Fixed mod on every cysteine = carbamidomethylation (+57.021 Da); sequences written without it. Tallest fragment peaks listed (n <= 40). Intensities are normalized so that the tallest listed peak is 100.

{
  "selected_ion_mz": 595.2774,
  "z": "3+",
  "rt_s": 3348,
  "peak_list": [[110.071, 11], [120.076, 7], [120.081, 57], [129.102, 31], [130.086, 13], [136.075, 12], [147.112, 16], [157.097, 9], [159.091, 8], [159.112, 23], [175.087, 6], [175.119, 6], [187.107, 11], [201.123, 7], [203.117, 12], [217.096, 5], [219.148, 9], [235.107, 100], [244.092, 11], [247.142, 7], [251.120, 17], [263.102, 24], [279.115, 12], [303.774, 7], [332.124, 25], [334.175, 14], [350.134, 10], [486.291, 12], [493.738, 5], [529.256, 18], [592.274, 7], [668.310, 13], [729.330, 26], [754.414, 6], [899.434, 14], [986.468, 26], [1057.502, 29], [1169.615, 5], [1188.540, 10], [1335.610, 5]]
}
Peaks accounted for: {"y1": 147.112, "y5": 592.274, "y6": 729.330, "y8": 899.434, "y9": 986.468, "y9²⁺": 493.738, "y10": 1057.502, "y10²⁺": 529.256, "y11": 1188.540, "y12": 1335.610, "y12²⁺": 668.310, "b2": 263.102, "b3": 350.134, "y1-H2O": 129.102, "y1-NH3": 130.086, "b3-H2O": 332.124, "a2": 235.107, "int. GV": 157.097, "int. SV-CO": 159.112, "int. SV": 187.107, "int. VF-CO": 219.148, "int. VF": 247.142, "int. FM-CO": 251.120, "int. FM": 279.115, "int. FSV": 334.175, "imm(H)": 110.071, "imm(F)": 120.081}
Possible sequences:
1) DFSVFMASGIHCEGVK - confident
Theoretical neutral mass: 1782.8069 Da; Precursor error: +1.9 ppm; Share of listed intensity explained: 84%; Cleavages seen: 10 of 15; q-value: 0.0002; Protein match: Profilin (LOC116295971, A0A6P8HWP0); Observed mass: 1782.810 Da

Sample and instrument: Sample: Actinia fragacea. Sample conditions: extract: SDT buffer protein extract, trypsin digest. Digestion enzyme: trypsin. What were the spectra measured on? Q Exactive HF.